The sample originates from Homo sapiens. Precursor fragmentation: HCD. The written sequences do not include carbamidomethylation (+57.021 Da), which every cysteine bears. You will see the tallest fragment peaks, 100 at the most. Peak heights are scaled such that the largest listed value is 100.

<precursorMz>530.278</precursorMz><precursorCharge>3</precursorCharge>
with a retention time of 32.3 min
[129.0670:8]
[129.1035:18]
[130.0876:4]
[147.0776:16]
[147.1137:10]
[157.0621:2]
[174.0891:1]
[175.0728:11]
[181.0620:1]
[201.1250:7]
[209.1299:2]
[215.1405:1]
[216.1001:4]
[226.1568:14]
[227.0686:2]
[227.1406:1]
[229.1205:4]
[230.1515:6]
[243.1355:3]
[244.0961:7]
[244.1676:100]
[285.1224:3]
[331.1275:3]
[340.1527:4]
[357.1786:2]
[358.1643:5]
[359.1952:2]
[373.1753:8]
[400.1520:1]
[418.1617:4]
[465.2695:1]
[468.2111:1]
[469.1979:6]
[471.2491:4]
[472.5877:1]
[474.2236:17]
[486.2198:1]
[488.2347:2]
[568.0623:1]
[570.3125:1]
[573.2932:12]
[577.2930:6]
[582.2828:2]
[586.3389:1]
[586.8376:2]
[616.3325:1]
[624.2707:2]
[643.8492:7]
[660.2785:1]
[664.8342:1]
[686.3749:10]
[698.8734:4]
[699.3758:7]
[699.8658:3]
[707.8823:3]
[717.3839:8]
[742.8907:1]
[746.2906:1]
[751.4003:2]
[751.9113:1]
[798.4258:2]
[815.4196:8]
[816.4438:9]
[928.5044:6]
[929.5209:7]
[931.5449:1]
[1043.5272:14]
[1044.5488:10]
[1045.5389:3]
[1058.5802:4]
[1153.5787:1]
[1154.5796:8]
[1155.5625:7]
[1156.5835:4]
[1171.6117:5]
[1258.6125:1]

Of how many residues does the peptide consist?
It contains 14 residues.

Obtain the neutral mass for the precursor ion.
The expression (m/z − 1.00728) × 3 evaluates to 1587.812 Da.

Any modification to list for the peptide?
No modification to report.

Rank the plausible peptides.
1. SSQDLELVTKEDPK (0.99)

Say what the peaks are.
129.1035 → y1-H2O
130.0876 → y1-NH3
147.0776 → a2
147.1137 → y1
157.0621 → b2-H2O
175.0728 → b2
201.1250 → internal VT
215.1405 → internal LE-CO
216.1001 → internal SQ
226.1568 → y2-H2O
227.1406 → y2-NH3
229.1205 → internal DL
230.1515 → internal TK
243.1355 → internal LE
244.0961 → internal QD
244.1676 → y2
285.1224 → b3-H2O
331.1275 → internal SQD
340.1527 → internal DLE-H2O
357.1786 → internal QDL
358.1643 → internal DLE
359.1952 → y3
373.1753 → internal KED
400.1520 → b4-H2O
418.1617 → b4
465.2695 → y8++
471.2491 → internal DLEL
474.2236 → internal TKED
486.2198 → internal QDLE
488.2347 → y4
586.3389 → y10++
586.8376 → y10++ iso1
616.3325 → y5
643.8492 → y11++
660.2785 → b6
698.8734 → y12-H2O++
699.3758 → y6-H2O
707.8823 → y12++
717.3839 → y6
742.8907 → y13-NH3++
751.4003 → y13++
798.4258 → y7-H2O
816.4438 → y7
929.5209 → y8
1058.5802 → y9

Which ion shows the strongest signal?
m/z 244.1676, ion y2, the last 2 residues (PK), charge 1+.